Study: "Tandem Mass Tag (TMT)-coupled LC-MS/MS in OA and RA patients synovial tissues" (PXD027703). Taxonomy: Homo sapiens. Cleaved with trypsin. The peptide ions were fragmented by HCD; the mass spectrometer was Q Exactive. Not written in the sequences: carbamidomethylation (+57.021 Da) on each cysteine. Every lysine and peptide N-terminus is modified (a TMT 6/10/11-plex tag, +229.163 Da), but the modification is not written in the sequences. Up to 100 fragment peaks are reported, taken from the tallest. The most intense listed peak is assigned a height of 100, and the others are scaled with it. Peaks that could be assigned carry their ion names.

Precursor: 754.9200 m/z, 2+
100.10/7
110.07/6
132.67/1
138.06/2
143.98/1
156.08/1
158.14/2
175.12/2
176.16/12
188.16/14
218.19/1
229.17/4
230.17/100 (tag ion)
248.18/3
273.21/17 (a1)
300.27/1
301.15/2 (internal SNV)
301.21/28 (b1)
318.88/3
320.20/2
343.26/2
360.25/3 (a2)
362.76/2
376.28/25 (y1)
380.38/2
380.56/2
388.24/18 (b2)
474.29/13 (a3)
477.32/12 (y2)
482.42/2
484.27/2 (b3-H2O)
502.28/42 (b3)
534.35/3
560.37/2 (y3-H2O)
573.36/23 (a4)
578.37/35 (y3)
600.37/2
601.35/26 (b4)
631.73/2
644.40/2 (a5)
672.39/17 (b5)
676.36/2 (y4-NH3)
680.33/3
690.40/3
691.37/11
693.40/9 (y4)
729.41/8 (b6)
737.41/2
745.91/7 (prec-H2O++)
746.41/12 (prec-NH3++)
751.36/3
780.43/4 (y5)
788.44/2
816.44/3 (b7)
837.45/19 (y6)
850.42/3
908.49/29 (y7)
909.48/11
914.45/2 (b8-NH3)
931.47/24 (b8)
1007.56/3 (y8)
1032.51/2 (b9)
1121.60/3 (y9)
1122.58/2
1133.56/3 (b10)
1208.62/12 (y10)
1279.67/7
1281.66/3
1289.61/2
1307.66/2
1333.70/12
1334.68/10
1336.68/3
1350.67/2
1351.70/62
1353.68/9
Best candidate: ASNVAGSDTTK
P(correct): 99%
Elemental formula: C57[13C]8H111N15[15N]2O23 | Error: +0.4 ppm | Matched intensity: 69% | Organism: Homo sapiens | Observed mass: 1507.825 Da